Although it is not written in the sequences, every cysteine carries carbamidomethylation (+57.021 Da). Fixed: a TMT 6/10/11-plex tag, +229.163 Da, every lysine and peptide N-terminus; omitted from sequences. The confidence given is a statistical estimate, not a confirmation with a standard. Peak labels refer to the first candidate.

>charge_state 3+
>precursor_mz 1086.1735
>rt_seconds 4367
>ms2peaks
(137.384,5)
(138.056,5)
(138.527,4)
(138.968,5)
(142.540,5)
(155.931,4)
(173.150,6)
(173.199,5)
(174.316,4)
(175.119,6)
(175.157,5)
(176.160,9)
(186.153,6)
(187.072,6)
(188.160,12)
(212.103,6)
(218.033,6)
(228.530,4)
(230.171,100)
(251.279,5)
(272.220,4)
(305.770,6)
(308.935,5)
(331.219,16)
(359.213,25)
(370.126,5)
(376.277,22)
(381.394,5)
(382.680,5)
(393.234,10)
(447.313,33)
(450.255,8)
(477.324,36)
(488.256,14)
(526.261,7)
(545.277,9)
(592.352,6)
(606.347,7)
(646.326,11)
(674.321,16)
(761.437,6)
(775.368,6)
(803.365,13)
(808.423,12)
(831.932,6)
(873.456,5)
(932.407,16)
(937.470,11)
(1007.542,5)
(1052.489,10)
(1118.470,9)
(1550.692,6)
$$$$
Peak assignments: y_1 (376.277), y_2 (477.324), y_3 (592.352), y_5 (808.423), y_6 (937.470), y_7 (1052.489), b_1 (359.213), b_2 (488.256), b_3 (545.277), b_4 (674.321), b_5 (803.365), b_6 (932.407), b_8 (1118.470), y_11-H2O^2+ (831.932), a_1 (331.219), a_4 (646.326), a_5 (775.368), intact tag (230.171)
First choice: EEGEEEEGAEEEEAAKDESEDTK - 0.99
Elemental formula: C124[13C]12H213N28[15N]3O60; Theoretical neutral mass: 3255.4883 Da; Mass error: +3.2 ppm; Cleavages seen: 13 of 22; Source protein: Neurofilament light polypeptide (Nefl, P08551); Location: 485-507; Taxon: Mus musculus; Neutral mass: 3255.499 Da

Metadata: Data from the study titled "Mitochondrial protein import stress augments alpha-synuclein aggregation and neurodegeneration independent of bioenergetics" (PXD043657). Source species: Mus musculus. Digestion of the proteins employed trypsin. Run on Orbitrap Fusion Lumos.